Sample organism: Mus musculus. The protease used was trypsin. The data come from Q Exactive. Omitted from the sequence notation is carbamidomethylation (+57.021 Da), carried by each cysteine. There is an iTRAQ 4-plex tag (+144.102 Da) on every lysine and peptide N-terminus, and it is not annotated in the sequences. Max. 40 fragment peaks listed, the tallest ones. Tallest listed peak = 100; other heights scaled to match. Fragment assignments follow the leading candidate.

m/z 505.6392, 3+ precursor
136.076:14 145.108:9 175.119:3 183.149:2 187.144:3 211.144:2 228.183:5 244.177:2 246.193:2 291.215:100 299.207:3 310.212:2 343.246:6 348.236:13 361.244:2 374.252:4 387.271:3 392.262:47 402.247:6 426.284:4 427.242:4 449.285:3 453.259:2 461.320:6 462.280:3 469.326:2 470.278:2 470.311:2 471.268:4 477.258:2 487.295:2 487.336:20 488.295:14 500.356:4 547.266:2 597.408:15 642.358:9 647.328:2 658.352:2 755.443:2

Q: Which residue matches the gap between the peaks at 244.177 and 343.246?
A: The two peaks differ by 99.069; this matches valine (V), residue mass 99.068.

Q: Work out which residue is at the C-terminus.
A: That is arginine (R).

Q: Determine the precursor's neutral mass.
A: First m/z − 1.00728, then × 3: 1513.896 Da.

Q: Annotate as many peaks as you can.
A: Imm-Y (136.076), whole tag (145.108), y1 (175.119), b1 (244.177), y5^2 (299.207), b2 (343.246), y3 (387.271), y4 (500.356), y5 (597.408), b5 (642.358), b6 (755.443)

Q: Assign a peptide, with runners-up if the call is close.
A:
1) VVPSDLYPLVLR (very high, 99%)